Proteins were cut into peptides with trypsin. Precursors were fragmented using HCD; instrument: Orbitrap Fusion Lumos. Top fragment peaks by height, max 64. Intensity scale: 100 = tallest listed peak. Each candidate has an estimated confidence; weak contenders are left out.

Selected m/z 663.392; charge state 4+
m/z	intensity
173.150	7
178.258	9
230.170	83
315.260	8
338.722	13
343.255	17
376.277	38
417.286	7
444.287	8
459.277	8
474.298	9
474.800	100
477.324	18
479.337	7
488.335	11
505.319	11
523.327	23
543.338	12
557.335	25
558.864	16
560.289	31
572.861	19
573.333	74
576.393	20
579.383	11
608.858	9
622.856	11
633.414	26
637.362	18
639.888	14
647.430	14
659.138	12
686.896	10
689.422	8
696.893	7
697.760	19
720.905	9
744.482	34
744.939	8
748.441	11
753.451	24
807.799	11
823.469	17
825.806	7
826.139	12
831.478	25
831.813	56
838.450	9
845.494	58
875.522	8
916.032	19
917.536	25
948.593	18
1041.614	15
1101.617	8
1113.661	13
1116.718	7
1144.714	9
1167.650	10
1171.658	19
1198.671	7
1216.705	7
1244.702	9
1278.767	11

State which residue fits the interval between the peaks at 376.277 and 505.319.
Spacing 129.042 -> glutamate (E), residue mass 129.043.

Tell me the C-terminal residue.
Lysine (K)

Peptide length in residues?
Residue count: 15.

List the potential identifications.
[TMT6plex]-SQDK[TMT6plex]LDQVSSEIK[TMT6plex]EK[TMT6plex] 99%

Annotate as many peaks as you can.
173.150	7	unknown
178.258	9	unknown
230.170	83	tag ion
315.260	8	unknown
338.722	13	unknown
343.255	17	unknown
376.277	38	y1+
417.286	7	unknown
444.287	8	unknown
459.277	8	b4++
474.298	9	unknown
474.800	100	unknown
477.324	18	unknown
479.337	7	unknown
488.335	11	y4++
505.319	11	y2+
523.327	23	unknown
543.338	12	unknown
557.335	25	unknown
558.864	16	unknown
560.289	31	b3+
572.861	19	unknown
573.333	74	b6++
576.393	20	unknown
579.383	11	unknown
608.858	9	unknown
622.856	11	unknown
633.414	26	unknown
637.362	18	b7++
639.888	14	y7++
647.430	14	unknown
659.138	12	precursor-NH3++++
686.896	10	b8++
689.422	8	y8++
696.893	7	unknown
697.760	19	y12+++
720.905	9	unknown
744.482	34	unknown
744.939	8	y9-NH3++
748.441	11	unknown
753.451	24	y9++
807.799	11	unknown
823.469	17	unknown
825.806	7	unknown
826.139	12	unknown
831.478	25	unknown
831.813	56	unknown
838.450	9	b11++
845.494	58	unknown
875.522	8	unknown
916.032	19	unknown
917.536	25	unknown
948.593	18	unknown
1041.614	15	unknown
1101.617	8	unknown
1113.661	13	unknown
1116.718	7	unknown
1144.714	9	unknown
1167.650	10	unknown
1171.658	19	unknown
1198.671	7	unknown
1216.705	7	unknown
1244.702	9	unknown
1278.767	11	y7+

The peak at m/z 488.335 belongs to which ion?
That's y4++ at m/z 488.335, in other words the last 4 residues (IKEK), charge 2+.

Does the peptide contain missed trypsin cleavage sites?
Count: 2. Location: after K4 and K13.

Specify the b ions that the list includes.
b3, b4, b6, b7, b8 and b11.

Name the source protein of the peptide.
Very-long-chain 3-oxoacyl-CoA reductase (Hsd17b12, G3HWX8), residues 83 to 97.